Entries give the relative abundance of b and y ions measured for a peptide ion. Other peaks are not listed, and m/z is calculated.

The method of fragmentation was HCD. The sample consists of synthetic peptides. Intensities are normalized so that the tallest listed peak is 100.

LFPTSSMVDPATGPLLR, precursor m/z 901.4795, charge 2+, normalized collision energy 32
175.119	5	y1+
261.160	6	b2+
288.203	3	y2+
358.213	1	b3+
412.753	1	y8++
459.260	1	b4+
498.340	3	y4+
546.292	1	b5+
555.361	8	y5+
656.409	5	y6+
672.353	1	y13++
727.446	2	y7+
764.365	1	b7+
771.403	26	y15++
824.499	100	y8+
844.937	4	y16++
863.433	1	b8+
939.526	34	y9+
978.460	1	b9+
1038.594	22	y10+
1169.635	11	y11+
1256.667	12	y12+
1343.699	15	y13+
1444.746	7	y14+
1541.799	9	y15+

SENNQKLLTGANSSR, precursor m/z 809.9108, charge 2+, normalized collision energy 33
175.119	7	y1+
217.082	11	b2+
262.151	4	y2+
331.125	9	b3+
349.183	6	y3+
445.168	16	b4+
463.226	7	y4+
523.801	4	y10++
534.263	7	y5+
573.226	16	b5+
587.831	2	y11++
591.284	42	y6+
644.852	5	y12++
692.332	74	y7+
701.321	5	b6+
701.873	17	y13++
766.395	3	y14++
805.416	91	y8+
814.405	21	b7+
918.500	100	y9+
927.489	9	b8+
1028.537	5	b9+
1046.595	50	y10+
1174.654	13	y11+
1270.639	1	b12+
1288.697	5	y12+
1402.740	2	y13+

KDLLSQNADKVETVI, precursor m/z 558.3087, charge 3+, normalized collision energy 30
132.102	100	y1+
231.170	14	y2+
244.129	12	b2+
357.213	16	b3+
470.297	26	b4+
557.329	12	b5+
606.833	11	b11++
671.354	32	b12++
685.388	10	b6+
715.398	33	y13++
721.878	53	b13++
771.412	24	b14++
799.431	11	b7+
803.451	11	y7+
985.495	29	b9+

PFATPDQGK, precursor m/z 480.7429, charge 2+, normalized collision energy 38
147.113	41	y1+
204.134	13	y2+
245.128	40	b2+
316.166	21	b3+
332.193	35	y3+
417.213	5	b4+
447.220	14	y4+
544.273	100	y5+
629.293	3	b6+
645.320	24	y6+
716.357	28	y7+
863.426	21	y8+

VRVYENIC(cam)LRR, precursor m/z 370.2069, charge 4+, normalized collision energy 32
175.119	100	y1+
222.656	7	y3++
256.177	86	b2+
302.671	29	y4++
355.245	53	b3+
359.213	36	y5++
416.235	68	y6++
460.251	6	y10+++
480.756	29	y7++
518.309	47	b4+
562.287	12	y8++
604.335	11	y4+
647.351	13	b5+
761.394	7	b6+

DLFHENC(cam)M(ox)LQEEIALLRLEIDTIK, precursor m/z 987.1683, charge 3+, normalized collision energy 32
147.113	100	y1+
229.118	32	b2+
260.197	32	y2+
361.245	85	y3+
476.271	19	y4+
513.246	62	b4+
588.744	14	b9++
589.356	17	y5+
642.288	59	b5+
717.295	11	b11++
756.331	20	b6+
1063.397	16	b8+
1159.608	21	y19++
1186.075	15	b19++
1224.130	19	y20++
1300.130	17	b21++
1655.958	16	y14+